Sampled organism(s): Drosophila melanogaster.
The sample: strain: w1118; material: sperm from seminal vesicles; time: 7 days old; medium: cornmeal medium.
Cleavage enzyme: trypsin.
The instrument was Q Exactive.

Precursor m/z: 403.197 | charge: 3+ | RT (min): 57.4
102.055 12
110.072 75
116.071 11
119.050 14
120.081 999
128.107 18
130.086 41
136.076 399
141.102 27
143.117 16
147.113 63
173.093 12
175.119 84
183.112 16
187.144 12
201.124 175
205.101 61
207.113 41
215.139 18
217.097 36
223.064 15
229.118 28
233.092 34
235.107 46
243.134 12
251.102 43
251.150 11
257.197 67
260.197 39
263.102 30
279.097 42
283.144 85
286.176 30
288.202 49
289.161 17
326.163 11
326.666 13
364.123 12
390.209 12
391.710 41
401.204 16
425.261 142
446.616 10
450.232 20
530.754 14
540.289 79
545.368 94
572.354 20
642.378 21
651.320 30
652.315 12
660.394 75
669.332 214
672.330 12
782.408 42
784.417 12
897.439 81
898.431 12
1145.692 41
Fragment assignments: 175.119 y1; 288.202 y2; 425.261 y3; 540.289 y4; 669.332 y5; 782.408 y6; 391.710 y6(2+); 897.439 y7; 530.754 y8(2+); 651.320 y5-18; 326.163 y5-18(2+); 283.144 a2; 201.124 internal DL-28; 215.139 internal LE-28; 229.118 internal DL; 243.134 internal LE; 251.102 internal YD-28; 251.150 internal HL; 279.097 internal YD; 102.055 Imm-E; 110.072 Imm-H; 120.081 Imm-F; 136.076 Imm-Y
Likeliest peptide: FYDLEDHLR (confident)
Modified residues: none
Molecular formula: C55H78N14O17
Monoisotopic mass: 1206.5669 Da
Bond coverage: 8 of 8
Species: Drosophila melanogaster